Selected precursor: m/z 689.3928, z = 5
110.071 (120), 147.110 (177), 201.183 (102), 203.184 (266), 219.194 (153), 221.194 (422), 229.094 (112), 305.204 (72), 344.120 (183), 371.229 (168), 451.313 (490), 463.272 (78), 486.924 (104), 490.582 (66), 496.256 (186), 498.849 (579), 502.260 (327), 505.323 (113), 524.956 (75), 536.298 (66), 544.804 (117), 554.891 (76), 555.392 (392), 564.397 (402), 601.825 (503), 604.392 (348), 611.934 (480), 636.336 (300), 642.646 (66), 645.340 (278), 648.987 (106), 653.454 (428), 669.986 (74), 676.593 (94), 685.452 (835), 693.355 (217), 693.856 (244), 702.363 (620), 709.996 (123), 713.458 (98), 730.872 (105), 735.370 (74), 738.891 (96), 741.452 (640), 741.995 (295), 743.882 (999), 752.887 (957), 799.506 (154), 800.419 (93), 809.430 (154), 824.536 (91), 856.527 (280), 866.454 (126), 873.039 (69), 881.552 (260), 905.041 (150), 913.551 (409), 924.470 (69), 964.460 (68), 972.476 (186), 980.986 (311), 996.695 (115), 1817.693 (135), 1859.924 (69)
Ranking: {"[iTRAQ8plex]-SIVHPSYNSNTLNNDIM[Oxidation]LIK[iTRAQ8plex]LK[iTRAQ8plex]": 0.99}
Molecular formula: C132[13C]21H256N39[15N]3O44S
Precursor error: -4.2 ppm
Matched intensity: 81%
Bond coverage: 19 of 21
Order taken from the database: S1-I2, P5-S6
Matched peaks:
- 110.071: immonium H
- 229.094: internal-NN
- 344.120: internal-NND
- 371.229: b4²⁺
- 451.313: y1
- 463.272: b6²⁺
- 498.849: y3²⁺
- 505.323: b2
- 544.804: b7²⁺
- 555.392: y4²⁺
- 564.397: y2
- 601.825: b8²⁺
- 604.392: b3
- 611.934: y5²⁺
- 636.336: b9-H2O²⁺
- 645.340: b9²⁺
- 653.454: y6-CH4SO²⁺
- 676.593: p-CH4SO⁵⁺
- 685.452: y6²⁺
- 693.355: b10-H2O²⁺
- 693.856: b10-NH3²⁺
- 702.363: b10²⁺
- 709.996: y7-CH4SO²⁺
- 713.458: a4
- 741.452: b4
- 741.995: y7²⁺
- 743.882: b11-H2O²⁺
- 752.887: b11²⁺
- 799.506: y8²⁺
- 800.419: b12-H2O²⁺
- 809.430: b12²⁺
- 824.536: y9-CH4SO²⁺
- 856.527: y9²⁺
- 866.454: b13²⁺
- 881.552: y10-CH4SO²⁺
- 905.041: y10-NH3²⁺
- 913.551: y10²⁺
- 972.476: b15-NH3²⁺
- 980.986: b15²⁺
- 996.695: y3

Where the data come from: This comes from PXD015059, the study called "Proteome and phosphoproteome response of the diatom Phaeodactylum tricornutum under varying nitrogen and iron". The biological source of the sample is Phaeodactylum tricornutum. Recorded for this sample: material: cells; fraction: fraction 2. Measured on LTQ Orbitrap Velos.